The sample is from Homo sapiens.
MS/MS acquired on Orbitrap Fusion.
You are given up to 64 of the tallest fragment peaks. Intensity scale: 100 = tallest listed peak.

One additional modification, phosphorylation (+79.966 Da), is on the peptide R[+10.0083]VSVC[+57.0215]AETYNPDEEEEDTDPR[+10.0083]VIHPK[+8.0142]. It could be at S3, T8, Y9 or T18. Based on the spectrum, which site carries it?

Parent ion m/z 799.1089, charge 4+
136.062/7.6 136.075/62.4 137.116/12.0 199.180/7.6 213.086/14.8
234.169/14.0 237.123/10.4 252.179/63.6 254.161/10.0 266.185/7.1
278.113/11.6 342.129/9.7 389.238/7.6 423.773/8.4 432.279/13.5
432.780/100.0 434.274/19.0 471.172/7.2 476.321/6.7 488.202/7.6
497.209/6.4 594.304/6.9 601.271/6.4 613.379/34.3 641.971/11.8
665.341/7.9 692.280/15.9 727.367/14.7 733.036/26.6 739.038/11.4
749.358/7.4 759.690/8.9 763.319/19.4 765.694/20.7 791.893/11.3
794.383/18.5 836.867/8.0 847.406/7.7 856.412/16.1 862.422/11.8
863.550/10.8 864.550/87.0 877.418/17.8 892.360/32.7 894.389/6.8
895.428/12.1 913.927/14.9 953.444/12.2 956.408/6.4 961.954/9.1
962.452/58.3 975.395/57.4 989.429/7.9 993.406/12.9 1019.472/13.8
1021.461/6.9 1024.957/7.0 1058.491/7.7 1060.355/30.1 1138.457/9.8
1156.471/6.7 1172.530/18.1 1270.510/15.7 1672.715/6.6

S3 bears the modification, and the peptide is R[+10.0083]VS[+79.9663]VC[+57.0215]AETYNPDEEEEDTDPR[+10.0083]VIHPK[+8.0142]. Take b5 at 692.280, b6 at 763.319 and b7 at 892.360: this evidence fits S3 and not T8. Modification at S3 explains b5 at 692.280, b6 at 763.319 and b7 at 892.360; modification at Y9 does not. When tested against b6 at 763.319, b7 at 892.360 and y16++ at 962.452, the placement at S3 holds and the placement at T18 does not.

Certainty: 0.99
What each peak is: 252.179 y2, 389.238 y3, 864.550 y7, 432.780 y7++, 727.367 y12++, 791.893 y13++, 856.412 y14++, 913.927 y15++, 962.452 y16++, 641.971 y16+++, 1019.472 y17++, 266.185 b2, 692.280 b5, 763.319 b6, 892.360 b7, 993.406 b8, 497.209 b8++, 1156.471 b9, 1270.510 b10, 137.116 y1-H2O, 234.169 y2-H2O, 847.406 y14-H2O++, 953.444 y16-H2O++, 434.274 b4-H3PO4, 594.304 b5-H3PO4, 665.341 b6-H3PO4, 794.383 b7-H3PO4, 895.428 b8-H3PO4, 975.395 b8-H2O, 488.202 b8-H2O++, 1058.491 b9-H3PO4, 1138.457 b9-H2O, 1172.530 b10-H3PO4, 213.086 int. PD, 278.113 int. YN, 342.129 int. PDE, 471.172 int. PDEE, 476.321 int. PR[+10.0083]VI, 613.379 int. PR[+10.0083]VIH, 136.075 immonium Y